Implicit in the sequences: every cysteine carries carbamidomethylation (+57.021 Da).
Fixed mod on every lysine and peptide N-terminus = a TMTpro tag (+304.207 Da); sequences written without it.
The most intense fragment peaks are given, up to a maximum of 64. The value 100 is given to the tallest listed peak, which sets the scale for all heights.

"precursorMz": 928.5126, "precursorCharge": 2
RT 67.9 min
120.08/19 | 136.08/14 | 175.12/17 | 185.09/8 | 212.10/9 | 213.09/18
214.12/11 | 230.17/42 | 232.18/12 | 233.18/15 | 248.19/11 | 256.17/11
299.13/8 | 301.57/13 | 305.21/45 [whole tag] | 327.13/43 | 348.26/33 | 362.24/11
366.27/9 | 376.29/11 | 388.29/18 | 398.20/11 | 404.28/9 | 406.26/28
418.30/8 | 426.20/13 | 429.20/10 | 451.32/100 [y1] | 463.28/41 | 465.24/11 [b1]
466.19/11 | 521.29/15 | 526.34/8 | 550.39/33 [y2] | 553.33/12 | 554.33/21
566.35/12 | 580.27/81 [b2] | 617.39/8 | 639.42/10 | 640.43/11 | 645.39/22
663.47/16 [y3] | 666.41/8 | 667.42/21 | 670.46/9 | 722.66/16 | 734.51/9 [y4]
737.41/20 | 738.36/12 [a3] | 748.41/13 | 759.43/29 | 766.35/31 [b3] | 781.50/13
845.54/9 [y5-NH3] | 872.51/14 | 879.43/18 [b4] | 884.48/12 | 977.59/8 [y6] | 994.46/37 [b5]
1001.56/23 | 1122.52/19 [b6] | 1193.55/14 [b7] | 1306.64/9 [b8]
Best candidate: CDWIDQAIVK
Match probability: 99%
Other candidates: nothing close
Mods: only the fixed ones
Elemental formula: C71[13C]14H136N16[15N]4O23S
Theoretical neutral mass: 1855.0159 Da
Precursor mass error: -2.8 ppm
Explained intensity: 37%
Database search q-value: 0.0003
Measured neutral mass: 1855.011 Da
Order taken from the database: none

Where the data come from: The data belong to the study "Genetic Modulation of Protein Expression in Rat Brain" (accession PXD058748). Organism: Rattus norvegicus. Conditions of this sample: material: whole brain. Digestion protease: trypsin. Measured on Orbitrap Fusion (HCD).